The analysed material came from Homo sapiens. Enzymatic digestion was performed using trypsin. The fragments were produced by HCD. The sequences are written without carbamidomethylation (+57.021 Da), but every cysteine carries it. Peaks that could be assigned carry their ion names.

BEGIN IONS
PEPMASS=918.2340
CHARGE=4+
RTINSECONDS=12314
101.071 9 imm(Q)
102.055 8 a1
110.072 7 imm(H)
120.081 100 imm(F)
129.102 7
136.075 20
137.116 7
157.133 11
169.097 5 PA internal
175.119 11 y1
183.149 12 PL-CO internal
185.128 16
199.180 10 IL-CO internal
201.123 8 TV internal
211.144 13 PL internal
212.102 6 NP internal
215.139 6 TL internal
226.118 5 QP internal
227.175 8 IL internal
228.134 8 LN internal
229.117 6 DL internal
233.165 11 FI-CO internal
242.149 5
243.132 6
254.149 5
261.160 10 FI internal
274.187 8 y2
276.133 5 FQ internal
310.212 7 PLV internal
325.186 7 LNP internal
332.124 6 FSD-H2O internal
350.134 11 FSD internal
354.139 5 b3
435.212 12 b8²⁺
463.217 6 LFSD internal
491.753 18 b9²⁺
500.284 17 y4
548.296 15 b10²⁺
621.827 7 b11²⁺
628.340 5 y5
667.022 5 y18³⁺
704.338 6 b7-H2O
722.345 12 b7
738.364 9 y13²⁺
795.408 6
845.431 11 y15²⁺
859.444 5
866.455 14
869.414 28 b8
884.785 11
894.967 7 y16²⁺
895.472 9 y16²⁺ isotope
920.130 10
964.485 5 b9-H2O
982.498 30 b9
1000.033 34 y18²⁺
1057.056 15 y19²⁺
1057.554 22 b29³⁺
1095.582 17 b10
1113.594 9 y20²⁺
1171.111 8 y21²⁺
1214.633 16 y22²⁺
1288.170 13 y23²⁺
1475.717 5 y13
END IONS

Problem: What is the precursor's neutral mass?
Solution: First m/z − 1.00728, then × 4: 3668.907 Da.

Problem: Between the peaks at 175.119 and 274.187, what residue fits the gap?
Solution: The residue matching the gap of 99.068 is valine (V), residue mass 99.068.

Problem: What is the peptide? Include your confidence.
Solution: ESHPATVFILFSDLNPLVTLGGNKESFQQPEVR (prob. 99%)

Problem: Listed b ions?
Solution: b3, b7, b8, b9, b10, b11 and b29.

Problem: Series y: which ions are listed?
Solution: y1, y2, y4, y5, y13, y15, y16, y18, y19, y20, y21, y22 and y23.

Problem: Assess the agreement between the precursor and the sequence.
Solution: From the calculated m/z, 918.2282, an error of +6.3 ppm follows.